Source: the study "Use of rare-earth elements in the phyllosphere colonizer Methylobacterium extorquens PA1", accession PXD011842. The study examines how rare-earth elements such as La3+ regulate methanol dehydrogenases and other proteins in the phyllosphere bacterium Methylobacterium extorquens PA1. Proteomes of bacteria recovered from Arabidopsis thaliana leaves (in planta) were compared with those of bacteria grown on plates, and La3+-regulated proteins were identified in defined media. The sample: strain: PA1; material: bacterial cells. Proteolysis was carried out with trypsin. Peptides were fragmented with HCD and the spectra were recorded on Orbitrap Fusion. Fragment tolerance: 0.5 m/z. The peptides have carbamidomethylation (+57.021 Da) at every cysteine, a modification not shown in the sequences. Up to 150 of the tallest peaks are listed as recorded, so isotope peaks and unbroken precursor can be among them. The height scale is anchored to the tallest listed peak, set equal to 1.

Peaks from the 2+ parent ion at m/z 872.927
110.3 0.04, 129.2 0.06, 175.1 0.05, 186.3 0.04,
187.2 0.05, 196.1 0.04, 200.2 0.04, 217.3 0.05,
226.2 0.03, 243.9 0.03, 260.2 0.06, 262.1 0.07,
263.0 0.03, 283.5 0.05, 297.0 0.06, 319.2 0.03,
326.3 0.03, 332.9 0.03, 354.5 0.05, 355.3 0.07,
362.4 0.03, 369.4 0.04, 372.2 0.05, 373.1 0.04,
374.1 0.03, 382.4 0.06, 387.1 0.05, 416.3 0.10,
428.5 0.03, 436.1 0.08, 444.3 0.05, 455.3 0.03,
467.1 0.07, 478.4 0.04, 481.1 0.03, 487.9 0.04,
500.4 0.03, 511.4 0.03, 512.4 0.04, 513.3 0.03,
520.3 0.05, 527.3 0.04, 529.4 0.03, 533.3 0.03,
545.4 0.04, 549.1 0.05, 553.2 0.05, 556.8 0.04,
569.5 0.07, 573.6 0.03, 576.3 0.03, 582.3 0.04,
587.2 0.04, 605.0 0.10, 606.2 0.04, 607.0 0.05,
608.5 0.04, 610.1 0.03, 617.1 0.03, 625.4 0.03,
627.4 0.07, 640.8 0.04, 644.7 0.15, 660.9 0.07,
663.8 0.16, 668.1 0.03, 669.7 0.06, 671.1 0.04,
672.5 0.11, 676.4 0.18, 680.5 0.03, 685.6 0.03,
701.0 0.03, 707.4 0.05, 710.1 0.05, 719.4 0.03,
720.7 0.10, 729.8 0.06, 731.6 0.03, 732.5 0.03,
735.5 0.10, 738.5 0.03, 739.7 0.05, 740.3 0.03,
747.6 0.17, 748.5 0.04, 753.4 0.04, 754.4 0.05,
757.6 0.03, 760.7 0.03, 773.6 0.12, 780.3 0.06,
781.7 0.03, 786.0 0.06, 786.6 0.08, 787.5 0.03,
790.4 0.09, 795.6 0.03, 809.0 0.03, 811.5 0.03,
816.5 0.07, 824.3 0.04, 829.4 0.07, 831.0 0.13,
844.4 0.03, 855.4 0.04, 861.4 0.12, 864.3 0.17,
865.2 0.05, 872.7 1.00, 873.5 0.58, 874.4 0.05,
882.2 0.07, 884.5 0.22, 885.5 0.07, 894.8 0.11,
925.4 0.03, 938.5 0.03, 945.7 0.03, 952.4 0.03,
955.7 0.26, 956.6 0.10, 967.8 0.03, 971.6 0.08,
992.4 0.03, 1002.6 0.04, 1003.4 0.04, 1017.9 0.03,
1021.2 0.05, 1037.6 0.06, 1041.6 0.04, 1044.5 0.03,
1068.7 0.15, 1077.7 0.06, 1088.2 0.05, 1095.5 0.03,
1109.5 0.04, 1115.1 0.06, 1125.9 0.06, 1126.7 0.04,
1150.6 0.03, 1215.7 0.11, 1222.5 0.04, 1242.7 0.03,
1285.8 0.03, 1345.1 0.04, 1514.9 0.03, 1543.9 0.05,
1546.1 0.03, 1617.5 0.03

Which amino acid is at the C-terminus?
Arginine, symbol R.

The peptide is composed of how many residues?
16 residues long.

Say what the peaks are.
175.1 -> y1 +R; 676.4 -> y5; 747.6 -> y6 +A; 884.5 -> y7 +H; 955.7 -> y8 +A; 478.4 -> y8++; 1068.7 -> y9 +L; 1215.7 -> y10 +F; 608.5 -> y10++; 672.5 -> y11++ +Q; 773.6 -> y13++ +SD; 809.0 -> y14++ +A; 129.2 -> b2 +GA; 200.2 -> b3 +A; 790.4 -> b8; 861.4 -> b9 +A; 938.5 -> y8-NH3; 864.3 -> p-H2O++; 748.5 -> y6 iso1; 885.5 -> y7 iso1; 956.6 -> y8 iso1

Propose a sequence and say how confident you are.
GAASDQFLAHACELVR (0.99)

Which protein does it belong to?
Bifunctional enzyme IspD/IspF (ispDF, A0AAX3WBI1), residues 340 to 355.

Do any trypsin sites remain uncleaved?
The peptide contains none.